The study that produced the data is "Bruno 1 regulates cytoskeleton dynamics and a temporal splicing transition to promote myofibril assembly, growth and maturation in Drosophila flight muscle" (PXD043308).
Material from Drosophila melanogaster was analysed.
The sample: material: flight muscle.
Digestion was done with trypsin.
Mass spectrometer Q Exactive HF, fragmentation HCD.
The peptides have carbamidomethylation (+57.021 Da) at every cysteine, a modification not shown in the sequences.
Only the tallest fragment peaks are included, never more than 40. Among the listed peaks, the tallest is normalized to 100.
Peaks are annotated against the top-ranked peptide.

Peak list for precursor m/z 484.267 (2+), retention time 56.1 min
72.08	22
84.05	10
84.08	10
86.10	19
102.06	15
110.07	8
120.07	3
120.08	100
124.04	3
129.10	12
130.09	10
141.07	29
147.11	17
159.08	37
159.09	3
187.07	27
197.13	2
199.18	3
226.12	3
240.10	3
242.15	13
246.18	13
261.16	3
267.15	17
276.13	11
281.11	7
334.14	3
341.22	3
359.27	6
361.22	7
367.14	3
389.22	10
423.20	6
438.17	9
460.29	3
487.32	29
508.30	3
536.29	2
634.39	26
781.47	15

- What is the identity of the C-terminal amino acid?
  K, lysine.

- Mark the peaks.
  * 72.08 = imm V
* 84.05 = imm E-H2O
* 84.08 = imm K-NH3
* 86.10 = imm L/I
* 102.06 = imm E
* 120.08 = imm F
* 129.10 = y1-H2O
* 130.09 = y1-NH3
* 147.11 = y1
* 159.08 = a2
* 187.07 = b2
* 242.15 = GAL internal
* 246.18 = y2
* 276.13 = FGA internal
* 334.14 = b3
* 341.22 = GALV internal
* 359.27 = y3
* 389.22 = FGAL internal
* 423.20 = FFGA internal
* 487.32 = y5
* 634.39 = y6
* 781.47 = y7

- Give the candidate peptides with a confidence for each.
  GEFFGALVK
Estimated probability: 99%

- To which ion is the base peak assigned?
  m/z 120.08 = imm F; the immonium ion of phenylalanine.

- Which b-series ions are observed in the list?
  b2 and b3.

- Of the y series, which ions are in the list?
  y1, y2, y3, y5, y6 and y7.

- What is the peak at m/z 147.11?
  At m/z 147.11: y1, corresponding to the last residue (K), charge 1+.